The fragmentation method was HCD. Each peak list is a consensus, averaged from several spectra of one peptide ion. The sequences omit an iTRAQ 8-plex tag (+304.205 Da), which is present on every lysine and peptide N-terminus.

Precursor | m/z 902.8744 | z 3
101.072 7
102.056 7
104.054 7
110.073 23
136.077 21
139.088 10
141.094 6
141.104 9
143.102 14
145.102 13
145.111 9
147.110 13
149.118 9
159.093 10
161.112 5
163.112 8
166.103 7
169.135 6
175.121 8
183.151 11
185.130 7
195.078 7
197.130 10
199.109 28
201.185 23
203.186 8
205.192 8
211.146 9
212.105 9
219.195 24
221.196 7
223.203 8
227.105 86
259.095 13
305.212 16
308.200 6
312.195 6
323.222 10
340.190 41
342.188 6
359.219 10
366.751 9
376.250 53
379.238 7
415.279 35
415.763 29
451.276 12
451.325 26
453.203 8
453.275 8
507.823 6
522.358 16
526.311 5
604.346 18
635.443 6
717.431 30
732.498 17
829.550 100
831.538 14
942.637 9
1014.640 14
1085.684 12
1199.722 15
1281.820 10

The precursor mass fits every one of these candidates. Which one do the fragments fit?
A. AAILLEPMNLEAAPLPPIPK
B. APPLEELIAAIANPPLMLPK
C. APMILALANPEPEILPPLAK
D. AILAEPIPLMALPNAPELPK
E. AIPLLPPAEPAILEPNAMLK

Choice C (APMILALANPEPEILPPLAK). Matched b and y ions per candidate: 2 for A, 2 for B, 15 for C, 2 for D and 2 for E.

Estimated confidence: secure
Fragment annotation:
immonium E	102.056
immonium M	104.054
cleaved tag	305.212
int LPP	308.200
int PEI	340.190
int PMI	342.188
y4++	366.751
b1	376.250
int PPLA	379.238
y5++	415.279
y1	451.325
int PEPE	453.203
int PEIL	453.275
y2	522.358
int PMILA	526.311
b3	604.346
y3	635.443
b4	717.431
y4	732.498
y5	829.550
y6	942.637
b7	1014.640
b8	1085.684
b9	1199.722
y9	1281.820